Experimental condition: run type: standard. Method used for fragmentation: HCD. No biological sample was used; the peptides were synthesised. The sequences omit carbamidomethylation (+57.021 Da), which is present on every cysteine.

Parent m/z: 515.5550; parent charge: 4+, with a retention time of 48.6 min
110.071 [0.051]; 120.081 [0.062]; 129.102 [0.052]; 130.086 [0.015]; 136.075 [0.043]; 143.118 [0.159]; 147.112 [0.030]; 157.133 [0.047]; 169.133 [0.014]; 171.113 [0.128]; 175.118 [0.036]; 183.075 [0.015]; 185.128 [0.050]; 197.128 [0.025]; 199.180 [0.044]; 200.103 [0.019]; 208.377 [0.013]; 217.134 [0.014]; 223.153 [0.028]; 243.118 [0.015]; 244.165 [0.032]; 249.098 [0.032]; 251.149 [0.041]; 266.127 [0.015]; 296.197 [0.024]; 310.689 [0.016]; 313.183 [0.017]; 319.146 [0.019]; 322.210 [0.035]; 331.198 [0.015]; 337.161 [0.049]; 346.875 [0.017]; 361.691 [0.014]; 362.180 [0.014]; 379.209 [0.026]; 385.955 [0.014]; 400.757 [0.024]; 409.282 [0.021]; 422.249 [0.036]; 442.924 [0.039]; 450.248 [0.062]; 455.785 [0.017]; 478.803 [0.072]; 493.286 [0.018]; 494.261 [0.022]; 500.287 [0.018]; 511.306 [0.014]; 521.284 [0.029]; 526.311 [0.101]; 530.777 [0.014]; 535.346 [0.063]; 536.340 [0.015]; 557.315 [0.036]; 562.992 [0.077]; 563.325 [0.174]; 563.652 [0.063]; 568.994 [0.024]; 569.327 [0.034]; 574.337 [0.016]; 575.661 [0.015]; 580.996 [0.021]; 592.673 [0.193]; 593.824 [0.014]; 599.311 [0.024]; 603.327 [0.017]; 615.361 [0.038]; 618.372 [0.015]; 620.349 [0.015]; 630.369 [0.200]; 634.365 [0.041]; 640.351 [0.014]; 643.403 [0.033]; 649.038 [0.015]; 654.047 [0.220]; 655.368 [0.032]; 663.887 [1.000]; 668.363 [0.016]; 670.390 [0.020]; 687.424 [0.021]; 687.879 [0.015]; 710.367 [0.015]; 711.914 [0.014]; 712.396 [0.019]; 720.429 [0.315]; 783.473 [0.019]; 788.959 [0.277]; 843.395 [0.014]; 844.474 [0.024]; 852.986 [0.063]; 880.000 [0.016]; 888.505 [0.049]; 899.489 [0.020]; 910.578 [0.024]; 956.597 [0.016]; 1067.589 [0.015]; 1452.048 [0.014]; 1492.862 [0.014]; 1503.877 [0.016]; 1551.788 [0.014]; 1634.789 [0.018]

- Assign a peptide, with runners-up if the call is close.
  {"VAIAQHLPCLGVLLGVSRR": 0.99}

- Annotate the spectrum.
  110.07 -> immonium H; 143.12 -> a2; 157.13 -> int(AI-CO); 171.11 -> b2; 175.12 -> y1; 185.13 -> int(AI); 200.10 -> int(AQ); 223.15 -> int(HL-CO); 251.15 -> int(HL); 266.13 -> int(QH); 337.16 -> int(AQH); 379.21 -> int(QHL); 400.76 -> y7^2; 442.92 -> y12^3; 450.25 -> int(IAQH); 478.80 -> y9^2; 526.31 -> y14^3; 535.35 -> y10^2; 557.32 -> y5-NH3; 568.99 -> y15^3; 569.33 -> y15^3 iso1; 574.34 -> y5; 592.67 -> y16^3; 603.33 -> b6-NH3; 615.36 -> y11^2; 620.35 -> b6; 630.37 -> y17^3; 640.35 -> int(PCLGVL); 654.05 -> y18^3; 655.37 -> y12-NH3^2; 663.89 -> y12^2; 687.42 -> y6; 711.91 -> y13-NH3^2; 720.43 -> y13^2; 788.96 -> y14^2; 844.47 -> y15-NH3^2; 852.99 -> y15^2; 880.00 -> y16-NH3^2; 888.51 -> y16^2; 956.60 -> y9

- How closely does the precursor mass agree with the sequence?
  Calculated m/z 515.5544 implies an error of +1.2 ppm.

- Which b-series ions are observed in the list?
  b2 and b6.

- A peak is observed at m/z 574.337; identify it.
  The annotation at m/z 574.337 is y5, which stands for the last 5 residues (GVSRR), charge 1+.

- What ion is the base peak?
  Identity of m/z 663.887: y12^2 - the last 12 residues (PCLGVLLGVSRR), charge 2+.